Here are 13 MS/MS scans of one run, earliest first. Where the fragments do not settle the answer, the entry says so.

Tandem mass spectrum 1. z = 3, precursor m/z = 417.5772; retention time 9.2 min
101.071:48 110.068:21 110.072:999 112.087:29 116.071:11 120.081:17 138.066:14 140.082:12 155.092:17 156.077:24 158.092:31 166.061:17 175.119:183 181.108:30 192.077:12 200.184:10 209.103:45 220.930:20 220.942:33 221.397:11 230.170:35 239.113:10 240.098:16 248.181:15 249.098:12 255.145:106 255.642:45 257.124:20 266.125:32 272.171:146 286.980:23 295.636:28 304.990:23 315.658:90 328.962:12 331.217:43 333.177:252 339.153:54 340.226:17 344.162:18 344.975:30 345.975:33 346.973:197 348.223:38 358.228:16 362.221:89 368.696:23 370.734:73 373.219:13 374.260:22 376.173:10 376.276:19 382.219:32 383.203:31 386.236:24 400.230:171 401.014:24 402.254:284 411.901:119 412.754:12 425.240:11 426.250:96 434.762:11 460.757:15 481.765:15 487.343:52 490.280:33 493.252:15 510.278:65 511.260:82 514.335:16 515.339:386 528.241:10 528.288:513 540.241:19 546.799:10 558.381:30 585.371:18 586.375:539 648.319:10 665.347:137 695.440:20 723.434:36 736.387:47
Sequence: [TMT6plex]-TALAHQQPR (99%)
Modified residues: a TMT 6/10/11-plex tag on the N-terminus
Intensity explained: 81%
Bond coverage: 8 of 8
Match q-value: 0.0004
Protein: Cyclic nucleotide-binding domain-containing protein (E8L03_01095, A0ABX6NDD5)
Taxon: Oceanidesulfovibrio marinus
Peak annotations: 175.12 y1+ | 272.17 y2+ | 400.23 y3+ | 528.29 y4+ | 665.35 y5+ | 333.18 y5++ | 736.39 y6+ | 368.70 y6++ | 425.24 y7++ | 460.76 y8++ | 331.22 b1+ | 402.25 b2+ | 515.34 b3+ | 586.38 b4+ | 723.43 b5+ | 362.22 b5++ | 426.25 b6++ | 490.28 b7++ | 158.09 y1-NH3+ | 255.15 y2-NH3+ | 382.22 y3-H2O+ | 383.20 y3-NH3+ | 510.28 y4-H2O+ | 511.26 y4-NH3+ | 648.32 y5-NH3+ | 481.77 b7-NH3++ | 374.26 a2+ | 487.34 a3+ | 558.38 a4+ | 695.44 a5+ | 411.90 precursor-NH3+++ | 181.11 int(AH-CO) | 209.10 int(AH) | 257.12 int(QQ) | 266.13 int(HQ) | 101.07 Q immonium | 110.07 H immonium | 112.09 R-NH3 immonium | 230.17 whole tag

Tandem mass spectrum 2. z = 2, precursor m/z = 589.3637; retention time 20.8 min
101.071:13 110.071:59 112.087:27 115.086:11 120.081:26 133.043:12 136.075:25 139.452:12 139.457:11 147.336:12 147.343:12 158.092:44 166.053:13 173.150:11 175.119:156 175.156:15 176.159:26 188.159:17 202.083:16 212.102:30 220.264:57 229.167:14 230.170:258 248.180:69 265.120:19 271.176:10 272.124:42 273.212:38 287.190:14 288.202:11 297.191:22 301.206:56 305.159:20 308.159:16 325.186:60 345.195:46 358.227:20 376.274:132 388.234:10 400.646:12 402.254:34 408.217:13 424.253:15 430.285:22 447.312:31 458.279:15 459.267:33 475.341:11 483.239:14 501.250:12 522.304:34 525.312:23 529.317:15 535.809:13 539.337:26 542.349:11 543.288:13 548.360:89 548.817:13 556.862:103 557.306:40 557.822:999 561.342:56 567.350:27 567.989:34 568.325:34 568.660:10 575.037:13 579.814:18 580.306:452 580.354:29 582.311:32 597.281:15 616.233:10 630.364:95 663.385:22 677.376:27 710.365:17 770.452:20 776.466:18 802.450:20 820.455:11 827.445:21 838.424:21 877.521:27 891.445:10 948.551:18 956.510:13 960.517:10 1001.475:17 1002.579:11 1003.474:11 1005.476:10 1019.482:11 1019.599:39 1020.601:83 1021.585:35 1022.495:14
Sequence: [TMT6plex]-ATLDTAK[TMT6plex] (85%)
Modified residues: a TMT 6/10/11-plex tag on the N-terminus and a TMT 6/10/11-plex tag on K7
Intensity explained: 20%
Bond coverage: 6 of 6
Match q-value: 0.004
Protein: Response regulator (DQK91_17815, A0A6P1ZD90)
Taxon: Oceanidesulfovibrio marinus
Peak annotations: 376.27 y1+ | 447.31 y2+ | 548.36 y3+ | 663.39 y4+ | 776.47 y5+ | 877.52 y6+ | 301.21 b1+ | 402.25 b2+ | 630.36 b4+ | 802.45 b6+ | 430.29 y2-NH3+ | 273.21 a1+ | 580.35 precursor-H2O++ | 230.17 whole tag

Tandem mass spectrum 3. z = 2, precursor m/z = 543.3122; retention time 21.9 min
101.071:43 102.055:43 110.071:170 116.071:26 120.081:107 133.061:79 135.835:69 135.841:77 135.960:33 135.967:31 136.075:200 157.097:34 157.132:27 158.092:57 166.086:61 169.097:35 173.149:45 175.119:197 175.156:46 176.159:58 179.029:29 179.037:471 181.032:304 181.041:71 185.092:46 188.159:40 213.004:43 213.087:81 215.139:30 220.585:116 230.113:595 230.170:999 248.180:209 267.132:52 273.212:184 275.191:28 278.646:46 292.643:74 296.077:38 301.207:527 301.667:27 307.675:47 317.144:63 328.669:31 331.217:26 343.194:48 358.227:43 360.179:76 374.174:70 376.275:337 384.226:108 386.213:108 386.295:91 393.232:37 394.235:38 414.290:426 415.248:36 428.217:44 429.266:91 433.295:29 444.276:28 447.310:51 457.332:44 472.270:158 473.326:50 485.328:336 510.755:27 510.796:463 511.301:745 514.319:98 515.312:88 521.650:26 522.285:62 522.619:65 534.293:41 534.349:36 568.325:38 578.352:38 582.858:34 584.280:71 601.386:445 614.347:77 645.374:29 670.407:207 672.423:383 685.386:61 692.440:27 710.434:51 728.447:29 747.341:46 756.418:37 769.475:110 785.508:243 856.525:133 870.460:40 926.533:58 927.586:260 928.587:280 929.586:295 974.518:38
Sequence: [TMT6plex]-QAIQVSPN (45%)
Peak annotations: 133.06 y1+ | 230.11 y2+ | 317.14 y3+ | 358.23 b1+ | 429.27 b2+ | 670.41 b4+ | 769.48 b5+ | 213.09 y2-NH3+ | 101.07 Q immonium | 230.17 whole tag

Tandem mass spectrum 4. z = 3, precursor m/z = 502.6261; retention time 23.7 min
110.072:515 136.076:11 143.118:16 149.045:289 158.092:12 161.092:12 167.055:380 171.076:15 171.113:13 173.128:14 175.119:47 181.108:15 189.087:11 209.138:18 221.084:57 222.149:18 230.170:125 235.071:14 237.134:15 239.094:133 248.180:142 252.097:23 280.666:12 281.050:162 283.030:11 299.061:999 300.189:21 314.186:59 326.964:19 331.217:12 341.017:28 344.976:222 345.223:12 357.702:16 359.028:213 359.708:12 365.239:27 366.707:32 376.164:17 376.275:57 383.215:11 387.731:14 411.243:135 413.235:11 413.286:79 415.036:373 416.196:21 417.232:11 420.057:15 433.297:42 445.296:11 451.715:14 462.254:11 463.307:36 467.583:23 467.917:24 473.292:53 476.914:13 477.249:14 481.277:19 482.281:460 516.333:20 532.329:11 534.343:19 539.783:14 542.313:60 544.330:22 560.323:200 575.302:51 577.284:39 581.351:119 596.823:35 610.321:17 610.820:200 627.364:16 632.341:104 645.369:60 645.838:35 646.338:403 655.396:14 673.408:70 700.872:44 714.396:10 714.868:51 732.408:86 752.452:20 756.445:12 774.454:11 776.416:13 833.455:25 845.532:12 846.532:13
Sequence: [TMT6plex]-GSVSITSE[Dehydrated]TGK[TMT6plex] (30%) or [TMT6plex]-GSVSITSET[Dehydrated]GK[TMT6plex] (5%)
The doubt is over which residue is modified.
Peak annotations for the first candidate: 376.28 y1+ | 433.30 y2+ | 534.34 y3+ | 732.41 y5+ | 366.71 y5++ | 833.46 y6+ | 417.23 y6++ | 473.29 b3+ | 560.32 b4+ | 673.41 b5+ | 774.45 b6+ | 516.33 y3-H2O+ | 627.36 y4-H2O+ | 314.19 y4-H2O++ | 714.40 y5-H2O+ | 357.70 y5-H2O++ | 542.31 b4-H2O+ | 655.40 b5-H2O+ | 756.45 b6-H2O+ | 445.30 a3+ | 532.33 a4+ | 230.17 whole tag

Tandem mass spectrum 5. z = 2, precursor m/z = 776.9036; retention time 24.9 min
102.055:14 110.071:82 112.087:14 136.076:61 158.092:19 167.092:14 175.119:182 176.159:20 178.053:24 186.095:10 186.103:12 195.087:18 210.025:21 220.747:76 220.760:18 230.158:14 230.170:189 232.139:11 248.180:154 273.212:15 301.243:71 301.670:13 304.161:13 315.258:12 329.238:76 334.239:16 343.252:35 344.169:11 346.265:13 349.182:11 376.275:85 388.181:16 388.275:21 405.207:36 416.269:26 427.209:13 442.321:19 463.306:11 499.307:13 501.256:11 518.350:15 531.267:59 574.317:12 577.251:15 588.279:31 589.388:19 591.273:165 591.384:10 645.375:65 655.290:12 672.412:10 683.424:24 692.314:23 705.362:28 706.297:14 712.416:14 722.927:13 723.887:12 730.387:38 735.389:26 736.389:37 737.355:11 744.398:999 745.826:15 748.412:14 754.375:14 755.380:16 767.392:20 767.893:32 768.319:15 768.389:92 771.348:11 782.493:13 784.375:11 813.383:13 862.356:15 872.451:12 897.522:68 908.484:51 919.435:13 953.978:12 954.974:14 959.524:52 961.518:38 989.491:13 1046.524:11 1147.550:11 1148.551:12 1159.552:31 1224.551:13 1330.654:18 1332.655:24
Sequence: [TMT6plex]-VSM[Oxidation]ALVDGETER via the M+1 peak (99%)
Modified residues: a TMT 6/10/11-plex tag on the N-terminus and oxidation on M3
Intensity explained: 55%
Bond coverage: 8 of 11
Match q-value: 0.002
Peak annotations: 175.12 y1+ | 304.16 y2+ | 405.21 y3+ | 591.27 y5+ | 706.30 y6+ | 989.49 y9+ | 329.24 b1+ | 416.27 b2+ | 961.52 b7+ | 158.09 y1-NH3+ | 388.18 y3-NH3+ | 1159.55 y11-CH4SO+ | 499.31 b3-CH4SO+ | 683.42 b5-CH4SO+ | 782.49 b6-CH4SO+ | 897.52 b7-CH4SO+ | 301.24 a1+ | 388.28 a2+ | 744.40 precursor-CH4SO++ | 767.39 precursor-H2O++ | 102.06 E immonium | 112.09 R-NH3 immonium | 230.17 whole tag | 767.89 precursor-H2O++ isotope

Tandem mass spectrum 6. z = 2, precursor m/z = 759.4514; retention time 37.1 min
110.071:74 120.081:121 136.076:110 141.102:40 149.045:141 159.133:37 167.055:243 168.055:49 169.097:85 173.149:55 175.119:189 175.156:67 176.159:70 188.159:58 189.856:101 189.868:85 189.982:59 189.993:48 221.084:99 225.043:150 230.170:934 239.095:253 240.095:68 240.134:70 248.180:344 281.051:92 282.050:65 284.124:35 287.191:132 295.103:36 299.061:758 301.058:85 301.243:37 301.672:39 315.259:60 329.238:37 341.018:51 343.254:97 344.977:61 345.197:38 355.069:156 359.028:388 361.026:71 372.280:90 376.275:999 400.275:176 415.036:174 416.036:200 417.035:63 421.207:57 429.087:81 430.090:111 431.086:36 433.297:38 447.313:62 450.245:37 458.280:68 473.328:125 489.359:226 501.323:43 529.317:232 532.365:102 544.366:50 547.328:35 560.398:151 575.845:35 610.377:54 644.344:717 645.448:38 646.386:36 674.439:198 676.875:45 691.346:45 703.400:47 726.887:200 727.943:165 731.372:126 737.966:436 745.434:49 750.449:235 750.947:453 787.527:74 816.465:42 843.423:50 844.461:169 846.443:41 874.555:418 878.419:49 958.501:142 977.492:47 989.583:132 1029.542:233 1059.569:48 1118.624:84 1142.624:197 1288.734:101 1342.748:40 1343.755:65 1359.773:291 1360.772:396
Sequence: [TMT6plex]-GLEDSINAIK[TMT6plex] (99%)
Modified residues: a TMT 6/10/11-plex tag on the N-terminus and a TMT 6/10/11-plex tag on K10
Intensity explained: 40%
Bond coverage: 9 of 9
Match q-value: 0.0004
Protein: Glycine betaine/L-proline ABC transporter substrate-binding protein ProX (proX, A0A6P1ZF96)
Taxon: Oceanidesulfovibrio marinus
Peak annotations: 376.28 y1+ | 489.36 y2+ | 560.40 y3+ | 674.44 y4+ | 787.53 y5+ | 874.56 y6+ | 989.58 y7+ | 1118.62 y8+ | 287.19 b1+ | 400.28 b2+ | 529.32 b3+ | 644.34 b4+ | 731.37 b5+ | 844.46 b6+ | 958.50 b7+ | 1029.54 b8+ | 1142.62 b9+ | 372.28 a2+ | 501.32 a3+ | 816.47 a6+ | 750.45 precursor-H2O++ | 230.17 whole tag

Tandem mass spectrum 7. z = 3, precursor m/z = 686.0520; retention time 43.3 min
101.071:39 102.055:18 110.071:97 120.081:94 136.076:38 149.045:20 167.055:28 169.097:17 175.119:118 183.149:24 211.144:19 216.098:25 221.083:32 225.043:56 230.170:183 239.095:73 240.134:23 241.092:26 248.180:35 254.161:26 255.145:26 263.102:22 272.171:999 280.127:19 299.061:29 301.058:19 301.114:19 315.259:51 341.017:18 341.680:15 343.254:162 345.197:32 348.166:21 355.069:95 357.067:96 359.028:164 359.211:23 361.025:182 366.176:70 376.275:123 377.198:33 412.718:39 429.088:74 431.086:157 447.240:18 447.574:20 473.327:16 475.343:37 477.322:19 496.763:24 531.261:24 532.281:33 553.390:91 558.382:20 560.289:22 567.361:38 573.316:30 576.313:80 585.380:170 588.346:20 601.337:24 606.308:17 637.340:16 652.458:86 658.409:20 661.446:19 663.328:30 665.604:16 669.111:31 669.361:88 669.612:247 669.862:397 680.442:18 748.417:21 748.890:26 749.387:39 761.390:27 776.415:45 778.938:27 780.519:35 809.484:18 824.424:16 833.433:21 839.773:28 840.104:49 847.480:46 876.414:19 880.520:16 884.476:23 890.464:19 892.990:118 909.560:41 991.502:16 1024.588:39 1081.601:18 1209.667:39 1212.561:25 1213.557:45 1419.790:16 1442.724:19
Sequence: [TMT6plex]-LPLVQEN[Deamidated]GQPLHLDPR (98%)
Modified residues: a TMT 6/10/11-plex tag on the N-terminus and deamidation on N7
Intensity explained: 41%
Bond coverage: 12 of 15
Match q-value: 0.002
Protein: DUF4445 domain-containing protein (E8L03_19025, A0ABX6NJQ4)
Taxon: Oceanidesulfovibrio marinus
Peak annotations: 175.12 y1+ | 272.17 y2+ | 637.34 y5+ | 847.48 y7+ | 343.25 b1+ | 553.39 b3+ | 652.46 b4+ | 780.52 b5+ | 909.56 b6+ | 1024.59 b7+ | 1081.60 b8+ | 1209.67 b9+ | 778.94 b12++ | 892.99 b14++ | 254.16 y2-H2O+ | 255.15 y2-NH3+ | 884.48 b14-NH3++ | 315.26 a1+ | 301.11 int(N[Deamidated]GQ) | 366.18 int(HLD) | 576.31 int(PLHLD) | 101.07 Q immonium | 102.06 E immonium | 110.07 H immonium | 230.17 whole tag

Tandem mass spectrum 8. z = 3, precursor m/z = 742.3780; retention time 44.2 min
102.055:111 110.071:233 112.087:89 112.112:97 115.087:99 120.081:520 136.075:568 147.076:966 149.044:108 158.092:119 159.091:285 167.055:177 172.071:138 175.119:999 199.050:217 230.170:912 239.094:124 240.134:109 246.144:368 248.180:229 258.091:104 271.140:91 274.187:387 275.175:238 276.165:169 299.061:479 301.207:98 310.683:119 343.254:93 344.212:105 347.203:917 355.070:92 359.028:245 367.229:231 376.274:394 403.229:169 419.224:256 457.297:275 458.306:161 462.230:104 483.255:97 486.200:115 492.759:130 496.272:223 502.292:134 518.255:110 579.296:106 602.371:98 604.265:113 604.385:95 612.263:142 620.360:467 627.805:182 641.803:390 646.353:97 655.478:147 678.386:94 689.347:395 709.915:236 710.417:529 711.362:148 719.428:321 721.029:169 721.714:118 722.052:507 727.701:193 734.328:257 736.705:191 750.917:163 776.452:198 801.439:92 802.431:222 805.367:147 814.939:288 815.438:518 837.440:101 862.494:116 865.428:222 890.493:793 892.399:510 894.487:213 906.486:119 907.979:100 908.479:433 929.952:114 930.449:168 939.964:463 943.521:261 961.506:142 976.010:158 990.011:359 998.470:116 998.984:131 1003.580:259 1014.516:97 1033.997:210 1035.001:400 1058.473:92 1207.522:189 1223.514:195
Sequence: [TMT6plex]-HELGGNFFEPTVLADATR with a sodium ion in place of a proton (+21.982 Da) (unlocalised) (90%)
Peak annotations: 175.12 y1+ | 276.17 y2+ | 347.20 y3+ | 462.23 y4+ | 646.35 y6+ | 943.52 y9+ | 865.43 y16++ | 929.95 y17++ | 367.23 b1+ | 496.27 b2+ | 837.44 b6+ | 419.22 b6++ | 492.76 b7++ | 641.80 b9++ | 939.96 b15++ | 158.09 y1-NH3+ | 736.71 precursor-NH3+++ | 102.06 E immonium | 110.07 H immonium | 112.09 R-NH3 immonium | 120.08 F immonium | 230.17 whole tag | 930.45 y17++ isotope

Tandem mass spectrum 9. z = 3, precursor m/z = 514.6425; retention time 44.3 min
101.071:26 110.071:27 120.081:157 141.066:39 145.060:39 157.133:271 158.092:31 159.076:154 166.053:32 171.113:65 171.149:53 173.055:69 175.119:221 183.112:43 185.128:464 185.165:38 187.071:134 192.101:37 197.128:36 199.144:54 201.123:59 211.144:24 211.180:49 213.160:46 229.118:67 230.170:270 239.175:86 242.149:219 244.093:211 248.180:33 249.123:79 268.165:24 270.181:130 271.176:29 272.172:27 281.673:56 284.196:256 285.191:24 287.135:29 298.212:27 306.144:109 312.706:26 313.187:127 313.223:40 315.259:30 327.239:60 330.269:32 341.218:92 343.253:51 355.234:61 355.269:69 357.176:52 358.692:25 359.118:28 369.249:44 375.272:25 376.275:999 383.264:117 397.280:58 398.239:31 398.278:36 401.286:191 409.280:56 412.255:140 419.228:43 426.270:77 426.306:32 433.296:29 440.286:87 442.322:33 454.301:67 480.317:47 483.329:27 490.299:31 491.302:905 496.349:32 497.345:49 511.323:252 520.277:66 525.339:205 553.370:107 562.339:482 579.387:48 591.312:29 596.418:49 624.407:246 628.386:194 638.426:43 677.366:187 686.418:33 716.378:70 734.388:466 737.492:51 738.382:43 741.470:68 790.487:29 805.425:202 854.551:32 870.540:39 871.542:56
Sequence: IAVVLGALAGDADK[TMT6plex] (99%)
Modified residues: a TMT 6/10/11-plex tag on K14
Intensity explained: 64%
Bond coverage: 12 of 13
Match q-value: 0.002
Peak annotations: 376.28 y1+ | 491.30 y2+ | 562.34 y3+ | 281.67 y3++ | 677.37 y4+ | 734.39 y5+ | 805.43 y6+ | 185.13 b2+ | 284.20 b3+ | 383.26 b4+ | 496.35 b5+ | 553.37 b6+ | 624.41 b7+ | 737.49 b8+ | 716.38 y5-H2O+ | 358.69 y5-H2O++ | 157.13 a2+ | 355.27 a4+ | 145.06 int(GD-CO) | 159.08 int(DA-CO) | 171.11 int(AV) | 171.15 int(VV-CO) | 173.06 int(GD) | 185.17 int(VL-CO) | 187.07 int(DA) | 199.14 int(VV) | 213.16 int(VL) | 242.15 int(LGA) | 244.09 int(AGD) | 270.18 int(AVV) | 313.19 int(GALA) | 341.22 int(VLGA) | 355.23 int(LGAL) | 357.18 int(LAGD) | 359.12 int(GDAD) | 369.25 int(VVLG) | 230.17 whole tag

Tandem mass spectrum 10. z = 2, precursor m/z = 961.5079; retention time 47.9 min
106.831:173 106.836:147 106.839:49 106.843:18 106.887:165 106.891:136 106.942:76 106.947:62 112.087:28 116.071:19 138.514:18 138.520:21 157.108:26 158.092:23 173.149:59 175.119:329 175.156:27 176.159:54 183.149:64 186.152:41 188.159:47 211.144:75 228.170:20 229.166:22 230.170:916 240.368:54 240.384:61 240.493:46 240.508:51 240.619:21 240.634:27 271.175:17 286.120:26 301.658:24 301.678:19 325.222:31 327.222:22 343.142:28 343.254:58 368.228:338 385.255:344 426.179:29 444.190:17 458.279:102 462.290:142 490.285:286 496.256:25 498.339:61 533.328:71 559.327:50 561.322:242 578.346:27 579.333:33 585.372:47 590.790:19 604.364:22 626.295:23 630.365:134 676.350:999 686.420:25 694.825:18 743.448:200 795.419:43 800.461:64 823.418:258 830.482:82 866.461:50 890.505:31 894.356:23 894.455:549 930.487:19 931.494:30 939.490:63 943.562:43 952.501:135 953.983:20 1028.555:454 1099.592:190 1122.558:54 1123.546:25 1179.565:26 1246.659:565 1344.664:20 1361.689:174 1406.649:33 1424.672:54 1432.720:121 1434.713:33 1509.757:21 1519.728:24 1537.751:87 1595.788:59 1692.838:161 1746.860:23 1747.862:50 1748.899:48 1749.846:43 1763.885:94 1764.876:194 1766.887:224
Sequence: [TMT6plex]-PYADFAPMGGTSIPLR (99%)
Modified residues: a TMT 6/10/11-plex tag on the N-terminus
Intensity explained: 67%
Bond coverage: 14 of 15
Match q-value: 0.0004
Protein: Adenylyl-sulfate reductase subunit beta (aprB, A0A6P1ZM66)
Taxon: Oceanidesulfovibrio marinus
Peak annotations: 175.12 y1+ | 385.26 y3+ | 498.34 y4+ | 585.37 y5+ | 686.42 y6+ | 800.46 y8+ | 931.49 y9+ | 1028.56 y10+ | 1099.59 y11+ | 1246.66 y12+ | 1361.69 y13+ | 1432.72 y14+ | 1595.79 y15+ | 327.22 b1+ | 490.29 b2+ | 561.32 b3+ | 676.35 b4+ | 823.42 b5+ | 894.46 b6+ | 1179.57 b9+ | 1424.67 b12+ | 1537.75 b13+ | 157.11 y1-H2O+ | 158.09 y1-NH3+ | 271.18 y2-NH3+ | 368.23 y3-NH3+ | 1344.66 y13-NH3+ | 1406.65 b12-H2O+ | 462.29 a2+ | 533.33 a3+ | 795.42 a5+ | 866.46 a6+ | 1509.76 a13+ | 952.50 precursor-H2O++ | 183.15 int(IP-CO) | 211.14 int(IP) | 286.12 int(PMG) | 343.14 int(PMGG) | 444.19 int(PMGGT) | 112.09 R-NH3 immonium | 230.17 whole tag

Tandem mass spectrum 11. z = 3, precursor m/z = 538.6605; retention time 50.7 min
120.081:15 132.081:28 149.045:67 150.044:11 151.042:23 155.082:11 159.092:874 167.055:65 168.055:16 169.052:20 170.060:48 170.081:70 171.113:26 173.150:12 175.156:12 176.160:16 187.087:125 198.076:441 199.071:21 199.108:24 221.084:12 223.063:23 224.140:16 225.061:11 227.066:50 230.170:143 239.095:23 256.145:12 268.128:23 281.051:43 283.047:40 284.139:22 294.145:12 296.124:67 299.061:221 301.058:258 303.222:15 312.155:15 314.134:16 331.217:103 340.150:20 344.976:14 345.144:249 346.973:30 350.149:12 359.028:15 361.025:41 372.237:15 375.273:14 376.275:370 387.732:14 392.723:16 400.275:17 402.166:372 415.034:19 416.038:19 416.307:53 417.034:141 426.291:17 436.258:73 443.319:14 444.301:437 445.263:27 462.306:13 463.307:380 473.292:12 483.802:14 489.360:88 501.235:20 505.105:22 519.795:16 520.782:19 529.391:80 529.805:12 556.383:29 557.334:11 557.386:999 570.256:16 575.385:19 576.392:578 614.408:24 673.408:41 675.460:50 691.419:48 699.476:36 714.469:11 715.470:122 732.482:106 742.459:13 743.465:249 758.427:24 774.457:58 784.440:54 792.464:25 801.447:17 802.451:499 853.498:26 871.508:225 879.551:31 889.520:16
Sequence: unknown

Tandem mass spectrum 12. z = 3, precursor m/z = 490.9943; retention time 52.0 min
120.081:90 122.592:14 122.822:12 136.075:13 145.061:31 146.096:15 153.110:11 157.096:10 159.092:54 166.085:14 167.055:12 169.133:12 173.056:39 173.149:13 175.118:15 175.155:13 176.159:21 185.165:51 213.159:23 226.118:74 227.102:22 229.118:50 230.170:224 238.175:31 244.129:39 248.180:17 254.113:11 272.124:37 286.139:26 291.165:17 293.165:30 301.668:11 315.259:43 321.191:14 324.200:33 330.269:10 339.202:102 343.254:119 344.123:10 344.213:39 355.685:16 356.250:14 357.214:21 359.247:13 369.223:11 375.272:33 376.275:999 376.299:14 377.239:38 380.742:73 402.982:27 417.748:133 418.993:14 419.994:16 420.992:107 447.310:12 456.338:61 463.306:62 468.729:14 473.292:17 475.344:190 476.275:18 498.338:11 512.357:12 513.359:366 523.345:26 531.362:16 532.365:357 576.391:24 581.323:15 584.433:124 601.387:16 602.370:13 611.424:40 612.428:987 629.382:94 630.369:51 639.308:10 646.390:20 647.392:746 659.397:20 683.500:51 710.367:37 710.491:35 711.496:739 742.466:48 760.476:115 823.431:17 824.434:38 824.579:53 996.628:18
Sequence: [TMT6plex]-ILGVVLN[Deamidated]GVK[TMT6plex] (99%)
Modified residues: a TMT 6/10/11-plex tag on the N-terminus, deamidation on N7 and a TMT 6/10/11-plex tag on K10
Intensity explained: 78%
Bond coverage: 9 of 9
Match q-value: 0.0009
Protein: Polysaccharide biosynthesis tyrosine autokinase (E8L03_20185, A0ABX6NK86)
Taxon: Oceanidesulfovibrio marinus
Peak annotations: 376.28 y1+ | 475.34 y2+ | 238.18 y2++ | 532.37 y3+ | 647.39 y4+ | 324.20 y4++ | 760.48 y5+ | 380.74 y5++ | 343.25 b1+ | 456.34 b2+ | 513.36 b3+ | 612.43 b4+ | 711.50 b5+ | 824.58 b6+ | 996.63 b8+ | 359.25 y1-NH3+ | 629.38 y4-H2O+ | 630.37 y4-NH3+ | 315.26 a1+ | 584.43 a4+ | 683.50 a5+ | 145.06 int(N[Deamidated]G-CO) | 157.10 int(GV) | 173.06 int(N[Deamidated]G) | 185.17 int(VL-CO) | 213.16 int(VL) | 229.12 int(LN[Deamidated]) | 272.12 int(N[Deamidated]GV) | 286.14 int(LN[Deamidated]G) | 230.17 whole tag

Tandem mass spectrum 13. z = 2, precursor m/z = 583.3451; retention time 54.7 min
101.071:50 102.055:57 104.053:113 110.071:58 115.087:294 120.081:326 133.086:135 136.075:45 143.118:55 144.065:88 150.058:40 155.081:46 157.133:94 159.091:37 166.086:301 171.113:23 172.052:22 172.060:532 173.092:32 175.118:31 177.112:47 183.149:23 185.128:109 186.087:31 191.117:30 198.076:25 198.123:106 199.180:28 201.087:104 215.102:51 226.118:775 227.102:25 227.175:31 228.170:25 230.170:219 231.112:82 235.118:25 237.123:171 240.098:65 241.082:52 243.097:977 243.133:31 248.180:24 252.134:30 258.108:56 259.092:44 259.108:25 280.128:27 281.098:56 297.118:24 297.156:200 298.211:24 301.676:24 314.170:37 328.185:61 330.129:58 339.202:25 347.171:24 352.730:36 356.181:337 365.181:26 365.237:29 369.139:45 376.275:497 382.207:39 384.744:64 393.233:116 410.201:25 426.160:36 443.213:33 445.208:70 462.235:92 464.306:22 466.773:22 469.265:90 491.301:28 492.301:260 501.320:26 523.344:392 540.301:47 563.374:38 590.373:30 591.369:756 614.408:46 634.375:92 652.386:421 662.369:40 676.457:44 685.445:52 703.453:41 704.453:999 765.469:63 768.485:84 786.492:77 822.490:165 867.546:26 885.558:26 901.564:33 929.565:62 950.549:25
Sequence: [TMT6plex]-YVVLPQAF (99%)
Modified residues: a TMT 6/10/11-plex tag on the N-terminus
Intensity explained: 34%
Bond coverage: 7 of 7
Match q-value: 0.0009
Protein: Putative glutamine transport system permease protein GlnP (DQK91_19225, A0A6P1ZBD2)
Taxon: Oceanidesulfovibrio marinus
Peak annotations: 166.09 y1+ | 237.12 y2+ | 365.18 y3+ | 462.24 y4+ | 393.23 b1+ | 492.30 b2+ | 591.37 b3+ | 704.45 b4+ | 929.57 b6+ | 347.17 y3-H2O+ | 445.21 y4-NH3+ | 365.24 a1+ | 464.31 a2+ | 563.37 a3+ | 676.46 a4+ | 901.56 a6+ | 297.16 int(PQA) | 339.20 int(LPQ) | 101.07 Q immonium | 120.08 F immonium | 136.08 Y immonium | 230.17 whole tag

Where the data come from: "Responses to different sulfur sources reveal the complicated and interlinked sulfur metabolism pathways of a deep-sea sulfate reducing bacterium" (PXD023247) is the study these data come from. organism=Oceanidesulfovibrio marinus. Sample conditions: run type: fraction series; strain: CS1; material: cells. The digestion used trypsin. Acquisition details: instrument Q Exactive Plus, fragmentation HCD.